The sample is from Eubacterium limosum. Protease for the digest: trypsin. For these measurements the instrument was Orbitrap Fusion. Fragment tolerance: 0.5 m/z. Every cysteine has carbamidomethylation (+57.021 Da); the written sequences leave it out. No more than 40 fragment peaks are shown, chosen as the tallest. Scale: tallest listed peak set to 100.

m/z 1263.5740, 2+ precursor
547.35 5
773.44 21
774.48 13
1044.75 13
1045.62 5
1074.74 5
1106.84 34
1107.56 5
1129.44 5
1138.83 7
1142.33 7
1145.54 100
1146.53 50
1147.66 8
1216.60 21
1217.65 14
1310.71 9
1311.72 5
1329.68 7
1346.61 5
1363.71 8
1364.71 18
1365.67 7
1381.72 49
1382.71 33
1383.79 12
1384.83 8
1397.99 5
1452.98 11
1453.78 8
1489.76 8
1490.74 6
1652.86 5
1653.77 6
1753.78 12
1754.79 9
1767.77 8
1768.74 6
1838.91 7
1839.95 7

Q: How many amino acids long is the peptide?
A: 21 residues long.

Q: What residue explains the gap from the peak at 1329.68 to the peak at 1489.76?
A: The spacing comes out at 160.08. That corresponds to cysteine (C) with carbamidomethylation, residue mass 160.03.

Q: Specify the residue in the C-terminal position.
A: It is arginine (R).

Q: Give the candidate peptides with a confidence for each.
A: SNIPYLADYCLAPCDPEFPQR
How sure: 99%

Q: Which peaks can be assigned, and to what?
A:
- 773.44: y6
- 774.48: y6 isotope
- 1106.84: y18++
- 1145.54: y9
- 1146.53: y9 isotope
- 1216.60: y10
- 1217.65: y10 isotope
- 1310.71: b11
- 1329.68: y11
- 1363.71: b12-H2O
- 1364.71: b12-NH3
- 1365.67: b12-NH3 isotope
- 1381.72: b12
- 1382.71: b12 isotope
- 1489.76: y12
- 1490.74: y12 isotope
- 1652.86: y13
- 1653.77: y13 isotope
- 1753.78: b15
- 1754.79: b15 isotope
- 1767.77: y14
- 1768.74: y14 isotope
- 1838.91: y15
- 1839.95: y15 isotope

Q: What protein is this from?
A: Aconitate hydratase (PTZ04_21060, A0ABT5UUX0), residues 494 to 514; number of other genes with the same peptide: 1.

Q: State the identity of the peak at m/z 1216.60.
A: m/z 1216.60 corresponds to y10, i.e. the last 10 residues (APCDPEFPQR), charge 1+.

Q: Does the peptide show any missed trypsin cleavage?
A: No, none.

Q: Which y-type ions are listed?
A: y6, y9, y10, y11, y12, y13, y14, y15 and y18.